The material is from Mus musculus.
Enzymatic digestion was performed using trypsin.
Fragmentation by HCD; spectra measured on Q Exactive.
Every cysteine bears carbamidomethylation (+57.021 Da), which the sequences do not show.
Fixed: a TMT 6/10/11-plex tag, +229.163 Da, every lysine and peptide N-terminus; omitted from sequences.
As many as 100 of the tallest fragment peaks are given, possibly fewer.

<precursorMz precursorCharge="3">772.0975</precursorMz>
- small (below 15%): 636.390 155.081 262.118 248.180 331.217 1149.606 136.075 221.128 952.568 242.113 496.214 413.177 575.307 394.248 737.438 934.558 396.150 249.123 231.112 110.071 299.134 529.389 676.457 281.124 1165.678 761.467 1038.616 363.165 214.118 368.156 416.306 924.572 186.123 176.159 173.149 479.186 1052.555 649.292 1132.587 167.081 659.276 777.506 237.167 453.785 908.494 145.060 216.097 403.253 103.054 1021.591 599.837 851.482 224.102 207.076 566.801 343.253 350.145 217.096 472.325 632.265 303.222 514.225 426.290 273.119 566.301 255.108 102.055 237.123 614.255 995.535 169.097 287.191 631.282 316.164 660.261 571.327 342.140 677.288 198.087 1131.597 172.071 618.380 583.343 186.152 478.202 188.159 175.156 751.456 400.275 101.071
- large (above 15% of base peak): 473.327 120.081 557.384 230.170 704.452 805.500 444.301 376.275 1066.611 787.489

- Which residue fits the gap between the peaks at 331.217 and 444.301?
  The gap equals 113.084 and corresponds to leucine or isoleucine (L/I), which has a residue mass of 113.084.

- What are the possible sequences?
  {"TLLFTFNVPGSGNTYPK": "confident, 99%"}

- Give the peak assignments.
  120.081 imm. F
136.075 imm. Y
145.060 internal GS
155.081 internal PG
172.071 internal GN
186.123 internal NV-28
198.087 internal NT-18
214.118 internal NV
216.097 internal NT
221.128 internal FT-28
224.102 internal PGS-18
230.170 tag ion
231.112 internal FT-18
237.167 y2^2
242.113 internal PGS
249.123 internal FT
255.108 internal GNT-18
262.118 internal FN
273.119 internal GNT
299.134 internal PGSG
303.222 a1
331.217 b1
363.165 internal TFN
376.275 y1
413.177 internal PGSGN
416.306 a2
426.290 b2-18
444.301 b2
473.327 y2
514.225 internal PGSGNT
529.389 a3
557.384 b3
566.301 y9-18^2
566.801 y9-18^2 isotope
575.307 y9^2
618.380 y3-18
636.390 y3
676.457 a4
704.452 b4
737.438 y4
777.506 a5
787.489 b5-18
805.500 b5
851.482 y5
908.494 y6
924.572 a6
934.558 b6-18
952.568 b6
995.535 y7
1038.616 a7
1052.555 y8
1066.611 b7
1131.597 y9-18
1132.587 y9-17
1149.606 y9
1165.678 b8

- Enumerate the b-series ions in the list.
  b1, b2, b3, b4, b5, b6, b7 and b8.